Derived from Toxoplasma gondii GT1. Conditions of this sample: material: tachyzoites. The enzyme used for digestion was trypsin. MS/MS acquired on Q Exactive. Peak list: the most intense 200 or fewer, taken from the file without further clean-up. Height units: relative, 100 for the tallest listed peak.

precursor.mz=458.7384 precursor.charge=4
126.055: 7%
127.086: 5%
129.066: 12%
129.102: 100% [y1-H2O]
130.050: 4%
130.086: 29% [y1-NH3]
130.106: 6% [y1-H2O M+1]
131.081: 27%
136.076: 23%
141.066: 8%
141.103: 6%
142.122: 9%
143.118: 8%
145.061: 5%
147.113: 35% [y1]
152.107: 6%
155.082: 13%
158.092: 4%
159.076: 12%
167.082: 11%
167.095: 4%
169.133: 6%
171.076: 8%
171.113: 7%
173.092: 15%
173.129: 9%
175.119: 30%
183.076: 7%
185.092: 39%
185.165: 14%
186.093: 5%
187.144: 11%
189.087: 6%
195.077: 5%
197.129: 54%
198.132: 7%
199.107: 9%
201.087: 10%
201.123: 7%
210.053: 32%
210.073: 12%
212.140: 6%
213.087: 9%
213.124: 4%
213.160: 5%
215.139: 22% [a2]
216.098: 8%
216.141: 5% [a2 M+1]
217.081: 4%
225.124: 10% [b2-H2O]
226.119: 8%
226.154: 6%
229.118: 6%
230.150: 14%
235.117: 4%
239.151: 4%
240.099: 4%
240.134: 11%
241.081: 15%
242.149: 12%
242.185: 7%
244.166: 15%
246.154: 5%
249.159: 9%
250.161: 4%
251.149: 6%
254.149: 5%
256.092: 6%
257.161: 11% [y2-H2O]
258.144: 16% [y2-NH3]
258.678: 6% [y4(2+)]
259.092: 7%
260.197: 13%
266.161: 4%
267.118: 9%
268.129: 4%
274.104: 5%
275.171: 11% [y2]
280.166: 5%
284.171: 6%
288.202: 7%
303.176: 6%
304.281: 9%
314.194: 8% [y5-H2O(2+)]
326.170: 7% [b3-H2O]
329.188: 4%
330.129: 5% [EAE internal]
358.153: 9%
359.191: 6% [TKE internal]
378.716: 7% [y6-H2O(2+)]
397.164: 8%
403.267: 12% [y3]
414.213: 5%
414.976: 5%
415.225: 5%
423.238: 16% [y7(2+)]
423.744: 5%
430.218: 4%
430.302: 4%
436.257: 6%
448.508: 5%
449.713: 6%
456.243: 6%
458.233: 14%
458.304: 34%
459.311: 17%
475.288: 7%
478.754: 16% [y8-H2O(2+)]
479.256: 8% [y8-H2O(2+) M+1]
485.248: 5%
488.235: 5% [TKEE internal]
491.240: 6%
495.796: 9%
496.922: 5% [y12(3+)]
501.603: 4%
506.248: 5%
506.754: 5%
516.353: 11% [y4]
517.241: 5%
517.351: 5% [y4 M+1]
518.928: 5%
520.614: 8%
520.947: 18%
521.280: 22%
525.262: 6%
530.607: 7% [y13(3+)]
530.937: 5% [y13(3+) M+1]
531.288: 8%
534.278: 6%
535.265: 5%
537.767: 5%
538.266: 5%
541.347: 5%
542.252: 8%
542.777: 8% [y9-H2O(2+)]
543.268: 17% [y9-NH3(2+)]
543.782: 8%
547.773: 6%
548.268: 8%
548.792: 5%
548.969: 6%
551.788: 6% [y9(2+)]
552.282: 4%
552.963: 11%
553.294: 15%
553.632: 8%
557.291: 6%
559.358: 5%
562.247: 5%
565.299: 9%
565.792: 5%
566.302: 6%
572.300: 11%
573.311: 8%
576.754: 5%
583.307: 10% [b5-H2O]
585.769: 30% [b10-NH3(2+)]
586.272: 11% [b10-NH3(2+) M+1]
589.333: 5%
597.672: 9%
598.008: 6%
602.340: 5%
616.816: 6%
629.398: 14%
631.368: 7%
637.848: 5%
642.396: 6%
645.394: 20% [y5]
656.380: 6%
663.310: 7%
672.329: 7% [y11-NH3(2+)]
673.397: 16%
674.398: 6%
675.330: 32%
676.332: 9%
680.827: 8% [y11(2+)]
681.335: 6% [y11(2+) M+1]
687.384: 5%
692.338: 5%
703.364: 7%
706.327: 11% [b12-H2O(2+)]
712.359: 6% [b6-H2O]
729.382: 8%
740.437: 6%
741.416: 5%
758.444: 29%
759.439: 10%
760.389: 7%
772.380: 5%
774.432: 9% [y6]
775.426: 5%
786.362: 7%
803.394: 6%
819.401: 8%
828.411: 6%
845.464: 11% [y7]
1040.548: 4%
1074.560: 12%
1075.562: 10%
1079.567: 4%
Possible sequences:
1. ELTKEEQEAEELKQK | 99%
Modifications: none; Molecular formula: C77H130N20O31; Share of listed intensity explained: 27%; Protein match: Hsp70-Hsp90 organising protein (TGGT1_252220, S7VVZ4); Organism: Toxoplasma gondii